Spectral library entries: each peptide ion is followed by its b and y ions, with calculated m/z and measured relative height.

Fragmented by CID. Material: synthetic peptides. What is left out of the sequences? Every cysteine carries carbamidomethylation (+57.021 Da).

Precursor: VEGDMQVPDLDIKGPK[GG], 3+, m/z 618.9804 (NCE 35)
229.118 80 b2
261.156 50 y1
286.140 20 b3
328.708 20 y5++
358.208 40 y2
386.222 10 y6++
401.167 30 b4
415.230 120 y3
442.764 30 y7++
500.277 30 y8++
532.207 60 b5
543.325 180 y4
548.803 889 y9++
598.338 190 y10++
656.409 80 y5
660.266 140 b6
662.367 50 y11++
720.856 10 b13++
727.887 120 y12++
749.366 30 b14++
759.334 260 b7
771.436 110 y6
785.401 40 y13++
797.893 50 b15++
813.911 999 y14++
856.387 20 b8
878.433 140 y15++
884.520 30 y7
971.414 50 b9
999.547 20 y8
1084.498 10 b10
1096.600 160 y9
1199.525 30 b11
1312.609 20 b12

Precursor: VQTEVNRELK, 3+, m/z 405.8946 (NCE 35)
228.134 100 b2
260.197 80 y2
379.730 30 y6++
444.251 30 y7++
478.743 30 b8++
494.775 999 y8++
558.804 230 y9++

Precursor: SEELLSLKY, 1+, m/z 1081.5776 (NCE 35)
310.176 97 y2
346.124 292 b3
423.260 219 y3
459.209 439 b4
510.292 999 y4
572.293 341 b5
623.376 901 y5
659.325 560 b6
736.460 707 y6
772.409 463 b7
865.503 439 y7
900.504 682 b8

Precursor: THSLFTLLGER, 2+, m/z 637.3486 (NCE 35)
239.114 465 b2
304.162 23 y2
326.146 116 b3
361.183 139 y3
439.230 70 b4
474.267 139 y4
586.298 232 b5
587.351 209 y5
687.346 23 b6
688.399 279 y6
800.430 46 b7
835.467 349 y7
913.514 116 b8
948.551 349 y8
1035.583 999 y9
1099.578 23 b10

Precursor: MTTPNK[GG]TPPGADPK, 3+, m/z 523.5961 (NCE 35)
233.095 80 b2
244.166 839 y2
334.143 60 b3
341.182 629 y7++
359.193 80 y3
391.706 40 y8++
394.192 50 b6++
430.230 50 y4
444.716 270 b7++
487.251 150 y5
493.242 140 b8++
541.769 30 b9++
545.239 40 b5
570.279 70 b10++
584.304 340 y6
605.798 40 b11++
618.323 170 y11++
663.311 999 b12++
668.846 320 y12++
681.357 699 y7
711.838 30 b13++
719.370 60 y13++
782.404 30 y8
787.377 40 b6
888.424 370 b7

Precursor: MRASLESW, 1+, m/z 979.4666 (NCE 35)
288.149 50 b2
292.129 10 y2
359.186 30 b3
421.172 10 y3
446.218 60 b4
559.302 120 b5
688.345 999 b6
692.325 20 y6
775.377 290 b7
848.426 40 y7

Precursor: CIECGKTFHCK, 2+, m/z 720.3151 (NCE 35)
274.122 42 b2
307.143 225 y2
346.663 42 y5++
403.165 127 b3
425.183 42 b7++
439.221 42 y7++
444.202 155 y3
498.717 42 b8++
519.236 28 y8++
563.195 169 b4
567.247 14 b9++
583.758 113 y9++
620.217 999 b5
640.300 113 y10++
647.262 703 b10++
692.318 563 y5
748.312 141 b6
849.359 28 b7
877.435 281 y7
996.428 211 b8
1037.466 253 y8
1133.487 281 b9
1166.508 310 y9
1293.517 98 b10

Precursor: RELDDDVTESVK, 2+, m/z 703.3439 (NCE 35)
246.181 90 y2
286.151 40 b2
333.213 320 y3
372.662 10 b6++
399.235 80 b3
422.196 20 b7++
462.256 100 y4
472.720 160 b8++
514.262 959 b4
537.241 20 b9++
563.304 270 y5
580.757 80 b10++
629.289 599 b5
630.291 150 b11++
662.372 709 y6
744.316 999 b6
777.399 460 y7
843.384 819 b7
892.426 699 y8
944.432 270 b8
1007.453 50 y9
1073.475 589 b9
1120.537 50 y10
1160.507 290 b10
1249.579 60 y11
1259.575 629 b11